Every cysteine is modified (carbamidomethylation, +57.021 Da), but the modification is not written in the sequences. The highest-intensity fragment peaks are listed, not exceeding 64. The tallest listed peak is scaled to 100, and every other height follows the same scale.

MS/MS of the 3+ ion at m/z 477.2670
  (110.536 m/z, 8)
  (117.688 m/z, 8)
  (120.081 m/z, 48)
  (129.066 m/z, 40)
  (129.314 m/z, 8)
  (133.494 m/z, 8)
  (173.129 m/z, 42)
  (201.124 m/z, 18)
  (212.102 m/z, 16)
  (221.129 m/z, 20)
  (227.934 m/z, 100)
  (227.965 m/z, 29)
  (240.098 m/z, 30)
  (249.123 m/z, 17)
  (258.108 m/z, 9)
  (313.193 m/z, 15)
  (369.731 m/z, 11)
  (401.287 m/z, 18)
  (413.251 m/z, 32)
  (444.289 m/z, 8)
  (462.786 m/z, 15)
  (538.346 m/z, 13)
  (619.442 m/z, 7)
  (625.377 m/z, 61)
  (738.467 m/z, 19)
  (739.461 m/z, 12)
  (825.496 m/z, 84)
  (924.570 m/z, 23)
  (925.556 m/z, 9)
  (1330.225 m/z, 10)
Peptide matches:
1) EQFTVSLSHLLR: near certain, 99%
Elemental formula: C64H104N18O19; Mass error: +4.6 ppm; Intensity explained: 65%; Cleavages seen: 7 of 11; Precursor neutral mass: 1428.779 Da; Order taken from the database: E1-Q2, F3-T4, L10-R12
Assigned peaks: 120.081 [immonium F], 173.129 [internal TV-CO], 201.124 [internal TV], 221.129 [internal FT-CO], 240.098 [b2-H2O], 249.123 [internal FT], 258.108 [b2], 313.193 [y5++], 369.731 [y6++], 401.287 [y3], 413.251 [y7++], 462.786 [y8++], 538.346 [y4], 625.377 [y5], 738.467 [y6], 825.496 [y7], 924.570 [y8]

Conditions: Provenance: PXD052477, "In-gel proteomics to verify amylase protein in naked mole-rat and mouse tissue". The study covers Mus musculus and Heterocephalus glaber. Tissue homogenized in RIPA, SDS-PAGE, gel bands (22-65 kDa) excised, reduced, alkylated, trypsin digested, StageTip cleanup; nanoLC C18 on Orbitrap Exploris 480 with FAIMS (-40/-60 V), DDA top 12. Experimental condition: extract: in-gel tryptic digest. Proteolysis: trypsin. Instrument used: Orbitrap Exploris 480. Fragmentation used: HCD.